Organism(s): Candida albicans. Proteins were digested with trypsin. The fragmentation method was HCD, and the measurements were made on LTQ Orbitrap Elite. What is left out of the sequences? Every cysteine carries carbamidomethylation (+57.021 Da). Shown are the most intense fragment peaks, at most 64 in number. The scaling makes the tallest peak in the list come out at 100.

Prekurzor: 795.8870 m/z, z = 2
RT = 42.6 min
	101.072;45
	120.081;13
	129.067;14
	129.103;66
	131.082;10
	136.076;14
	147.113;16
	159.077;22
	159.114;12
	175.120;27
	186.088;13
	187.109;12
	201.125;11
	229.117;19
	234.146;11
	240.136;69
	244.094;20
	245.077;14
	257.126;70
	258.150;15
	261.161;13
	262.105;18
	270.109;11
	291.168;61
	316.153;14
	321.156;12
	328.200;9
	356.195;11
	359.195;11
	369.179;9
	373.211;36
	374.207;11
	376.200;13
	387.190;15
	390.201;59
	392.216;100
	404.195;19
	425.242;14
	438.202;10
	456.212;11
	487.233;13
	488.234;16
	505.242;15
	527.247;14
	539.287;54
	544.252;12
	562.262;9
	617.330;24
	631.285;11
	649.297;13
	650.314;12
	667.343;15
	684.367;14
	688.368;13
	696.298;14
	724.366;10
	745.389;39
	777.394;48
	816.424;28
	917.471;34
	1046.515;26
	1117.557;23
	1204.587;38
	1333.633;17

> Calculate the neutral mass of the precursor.
1589.759 Da = 2 × (m/z − 1.00728).

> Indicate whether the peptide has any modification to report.
No, none to report.

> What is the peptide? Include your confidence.
ASVESAETAGAGGIKQD (0.99)

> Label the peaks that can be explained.
- 262.105: y2
- 390.201: y3
- 617.330: y6
- 688.368: y7
- 745.389: y8
- 816.424: y9
- 917.471: y10
- 1046.515: y11
- 1117.557: y12
- 1204.587: y13
- 1333.633: y14
- 159.077: b2
- 258.150: b3
- 387.190: b4
- 244.094: y2-H2O
- 245.077: y2-NH3
- 240.136: b3-H2O
- 369.179: b4-H2O
- 456.212: b5-H2O
- 527.247: b6-H2O
- 131.082: a2
- 359.195: a4
- 186.088: int. GAG
- 257.126: int. AGAG
- 316.153: int. SVE
- 101.072: imm. Q

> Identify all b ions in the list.
b2, b3 and b4.

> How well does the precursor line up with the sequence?
m/z (calc) = 795.8839; error = +3.9 ppm.